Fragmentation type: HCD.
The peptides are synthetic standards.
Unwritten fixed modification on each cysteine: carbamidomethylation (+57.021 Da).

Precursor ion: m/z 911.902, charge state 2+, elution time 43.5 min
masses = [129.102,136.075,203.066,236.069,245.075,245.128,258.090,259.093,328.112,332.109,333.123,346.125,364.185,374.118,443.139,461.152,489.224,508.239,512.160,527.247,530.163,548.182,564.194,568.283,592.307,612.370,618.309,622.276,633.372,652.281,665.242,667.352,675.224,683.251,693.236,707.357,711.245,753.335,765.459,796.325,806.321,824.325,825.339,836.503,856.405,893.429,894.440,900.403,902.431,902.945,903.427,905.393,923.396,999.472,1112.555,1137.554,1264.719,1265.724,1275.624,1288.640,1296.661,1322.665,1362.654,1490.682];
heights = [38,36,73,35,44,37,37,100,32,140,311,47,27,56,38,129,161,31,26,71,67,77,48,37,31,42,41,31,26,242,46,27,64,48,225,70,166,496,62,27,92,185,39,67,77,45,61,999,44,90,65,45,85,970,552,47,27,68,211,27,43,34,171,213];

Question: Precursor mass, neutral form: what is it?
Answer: 1821.789 Da, i.e. (m/z − 1.00728) × 2.

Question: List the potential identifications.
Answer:
* SDEESYIVFTYRPCG (prob. 99%)

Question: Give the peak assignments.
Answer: 236.069 (y2 +CG), 333.123 (y3 +P), 489.224 (y4 +R), 652.281 (y5 +Y), 753.335 (y6 +T), 900.403 (y7 +F), 999.472 (y8 +V), 1112.555 (y9 +I), 1275.624 (y10 +Y), 1362.654 (y11 +S), 203.066 (b2 +SD), 332.109 (b3 +E), 461.152 (b4 +E), 548.182 (b5 +S), 711.245 (b6 +Y), 824.325 (b7 +I), 923.396 (b8 +V), 1490.682 (b12), 443.139 (b4-H2O), 693.236 (b6-H2O), 806.321 (b7-H2O), 905.393 (b8-H2O), 683.251 (a6), 245.075 (DE internal), 258.090 (PC internal), 259.093 (EE internal), 328.112 (EES-H2O internal), 346.125 (EES internal), 364.185 (SYI internal), 374.118 (DEE internal), 136.075 (imm Y)

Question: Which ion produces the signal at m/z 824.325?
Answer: m/z 824.325 corresponds to b7, i.e. the first 7 residues (SDEESYI), charge 1+.

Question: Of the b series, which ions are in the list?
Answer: b2, b3, b4, b5, b6, b7, b8 and b12.

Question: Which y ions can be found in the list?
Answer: y2, y3, y4, y5, y6, y7, y8, y9, y10 and y11.